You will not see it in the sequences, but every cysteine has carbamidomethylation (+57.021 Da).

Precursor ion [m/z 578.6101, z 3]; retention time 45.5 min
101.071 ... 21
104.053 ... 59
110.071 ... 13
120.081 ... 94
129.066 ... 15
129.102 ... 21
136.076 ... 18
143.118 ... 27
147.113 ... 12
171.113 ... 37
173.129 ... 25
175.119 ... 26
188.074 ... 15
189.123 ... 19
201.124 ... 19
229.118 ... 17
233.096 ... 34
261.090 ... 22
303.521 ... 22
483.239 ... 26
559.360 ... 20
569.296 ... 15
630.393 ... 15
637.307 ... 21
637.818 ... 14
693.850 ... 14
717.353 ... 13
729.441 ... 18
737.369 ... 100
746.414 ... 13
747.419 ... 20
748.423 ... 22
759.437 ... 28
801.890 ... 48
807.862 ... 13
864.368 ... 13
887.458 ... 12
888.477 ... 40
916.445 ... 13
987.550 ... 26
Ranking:
1. MESLTMDRDVMHLR [probable, 90%]
Formula: C70H120N22O23S3; Error: +1.5 ppm; Explained intensity: 33%; Cleavages seen: 5 of 13; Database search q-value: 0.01; Protein match: Argininosuccinate synthase (argG, A0ABT6TX54); Protein positions: 296-309; Neutral mass: 1732.808 Da
Fragment matches:
- immonium M, 104.053
- immonium H, 110.071
- y(1)+, 175.119
- a(2)+, 233.096
- b(2)+, 261.090
- y(10)++, 637.307
- y(11)++, 693.850
- y(12)++, 737.369
- y(13)++, 801.890

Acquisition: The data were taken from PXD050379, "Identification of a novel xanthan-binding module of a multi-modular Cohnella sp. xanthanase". Derived from Cohnella sp. Sample conditions: strain: 56 VKM B-36720; genome: JAZDQE000000000; material: culture supernatant (secretome); extract: in-gel tryptic digest. Protease: trypsin. MS/MS on Q Exactive HF, fragmentation by HCD.